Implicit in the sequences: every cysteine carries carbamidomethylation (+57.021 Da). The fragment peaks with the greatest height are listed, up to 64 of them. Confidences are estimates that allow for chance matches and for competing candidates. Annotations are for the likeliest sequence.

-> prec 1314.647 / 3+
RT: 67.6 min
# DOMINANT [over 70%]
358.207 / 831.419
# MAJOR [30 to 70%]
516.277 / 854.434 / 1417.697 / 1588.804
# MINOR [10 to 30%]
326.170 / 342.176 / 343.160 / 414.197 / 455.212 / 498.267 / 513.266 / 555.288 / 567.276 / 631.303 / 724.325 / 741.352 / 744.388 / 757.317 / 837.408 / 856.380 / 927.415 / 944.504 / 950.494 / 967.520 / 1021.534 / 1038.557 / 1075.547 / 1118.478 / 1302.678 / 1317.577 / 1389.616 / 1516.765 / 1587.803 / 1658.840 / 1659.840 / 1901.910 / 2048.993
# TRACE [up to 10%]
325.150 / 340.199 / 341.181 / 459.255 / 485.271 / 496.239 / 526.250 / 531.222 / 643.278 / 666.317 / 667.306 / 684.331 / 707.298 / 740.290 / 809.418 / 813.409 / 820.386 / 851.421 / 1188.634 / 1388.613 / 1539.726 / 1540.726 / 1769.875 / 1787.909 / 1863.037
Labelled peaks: 358.207 [y3] | 459.255 [y4] | 516.277 [y5] | 631.303 [y6] | 744.388 [y7] | 831.419 [y8] | 944.504 [y9] | 1075.547 [y10] | 1188.634 [y11] | 1302.678 [y12] | 1417.697 [y13] | 1516.765 [y14] | 1587.803 [y15] | 1658.840 [y16] | 1901.910 [y18] | 2048.993 [y19] | 414.197 [b4] | 513.266 [b5] | 741.352 [b7] | 854.434 [b8] | 967.520 [b9] | 1038.557 [b10] | 340.199 [y3-H2O] | 341.181 [y3-NH3] | 498.267 [y5-H2O] | 813.409 [y8-H2O] | 1769.875 [y17-NH3] | 496.239 [b5-NH3] | 724.325 [b7-NH3] | 837.408 [b8-NH3] | 950.494 [b9-NH3] | 1021.534 [b10-NH3] | 485.271 [a5] | 325.150 [VEN-H2O internal] | 326.170 [PEV internal] | 342.176 [NNI internal] | 343.160 [VEN internal] | 455.212 [PEVE internal] | 643.278 [PEVEGM internal] | 1588.804 [y15 isotope] | 1659.840 [y16 isotope]
Best candidate: AVENVNNIIAPEVEGMNVFDQAAVDNLMISLDGTPNK (prob. 99%)
Calculated monoisotopic mass: 3940.9187 Da | Share of listed intensity explained: 81% | Protein match: Enolase (eno, A3DBQ5) | Neutral mass: 3940.919 Da | Order not shown by the fragments: A1-N4, P11-V18, D20-Q21, P35-K37

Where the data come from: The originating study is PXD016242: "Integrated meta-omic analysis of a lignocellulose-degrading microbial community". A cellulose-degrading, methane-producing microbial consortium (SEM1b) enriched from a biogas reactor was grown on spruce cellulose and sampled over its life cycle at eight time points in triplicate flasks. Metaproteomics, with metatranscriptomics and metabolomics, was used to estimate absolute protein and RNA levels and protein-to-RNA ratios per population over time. The sample: organism: SEM1b microbial consortium (Ruminiclostridium thermocellum, Coprothermobacter proteolyticus, Methanothermobacter thermautotrophicus and others); material: cells from culture; medium: spruce cellulose medium; time: 18 h. Protease for the digest: trypsin. Instrument: Q Exactive, HCD.